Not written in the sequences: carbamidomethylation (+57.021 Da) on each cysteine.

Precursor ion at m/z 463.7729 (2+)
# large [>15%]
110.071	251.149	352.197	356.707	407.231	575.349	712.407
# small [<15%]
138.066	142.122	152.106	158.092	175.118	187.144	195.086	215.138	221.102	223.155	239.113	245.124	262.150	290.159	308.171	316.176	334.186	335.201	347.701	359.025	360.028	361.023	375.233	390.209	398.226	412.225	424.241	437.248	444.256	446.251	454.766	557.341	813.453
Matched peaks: immonium H 110.07 | y1-17 158.09 | y1 175.12 | a2 187.14 | b2 215.14 | internal TH-18 221.10 | internal HL-28 223.16 | internal TH 239.11 | y2-17 245.12 | internal HL 251.15 | y2 262.15 | b3-18 334.19 | y6-18(2+) 347.70 | b3 352.20 | y6(2+) 356.71 | y3 375.23 | y7-18(2+) 398.23 | y7(2+) 407.23 | y4-18 444.26 | prec-18(2+) 454.77 | y5-18 557.34 | y5 575.35 | y6 712.41 | y7 813.45
Ranked matches:
1. LTHLSLSR: very high, 99%
Mods: none
Molecular formula: C40H71N13O12
Theoretical neutral mass: 925.5345 Da
Precursor mass error: -3.5 ppm
Matched intensity: 88%
Bond coverage: 6 of 7
Protein: M-phase inducer phosphatase 2 (CDC25B, P30305)
Protein positions: 85-92
Protein's organism: Homo sapiens
Neutral mass: 925.531 Da
Order not fixed by the main ion series: L4-S5

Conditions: Sample origin: Homo sapiens. Cleaved with trypsin. Fragmentation = HCD.